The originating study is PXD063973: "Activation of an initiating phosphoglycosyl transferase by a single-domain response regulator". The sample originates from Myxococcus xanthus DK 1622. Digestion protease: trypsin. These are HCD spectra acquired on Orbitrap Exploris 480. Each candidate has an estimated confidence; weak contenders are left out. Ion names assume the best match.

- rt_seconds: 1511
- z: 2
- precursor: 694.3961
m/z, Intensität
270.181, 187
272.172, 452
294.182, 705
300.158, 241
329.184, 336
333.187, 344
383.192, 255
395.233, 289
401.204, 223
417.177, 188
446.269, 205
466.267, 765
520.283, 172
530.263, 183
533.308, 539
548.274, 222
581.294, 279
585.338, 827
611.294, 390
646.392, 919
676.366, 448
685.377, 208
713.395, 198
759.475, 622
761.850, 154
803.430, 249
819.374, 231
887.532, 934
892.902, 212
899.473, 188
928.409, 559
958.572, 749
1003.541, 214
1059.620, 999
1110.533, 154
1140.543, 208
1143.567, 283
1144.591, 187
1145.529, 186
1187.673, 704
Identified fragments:
- 1059.62: y10
- 887.53: y8
- 646.39: y6
- 585.34: y11-H2O^2
- 958.57: y9
- 1187.67: y11
- 759.48: y7
- 533.31: y5
- 333.19: y3
- 329.18: b3
- 446.27: y4
Candidate: TVQTAQILSISAR (0.99)
PTMs: none; Formula: C59H106N18O20; Intensity explained: 47%; Bond coverage: 9 of 12; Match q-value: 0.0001; Source protein: Phosphohistidine phosphatase SixA (MXAN_5338, Q1D1I5); Location: 59-71; Protein's organism: Myxococcus xanthus; Precursor neutral mass: 1386.778 Da; Residues whose order the peaks leave open: T1-V2, S11-R13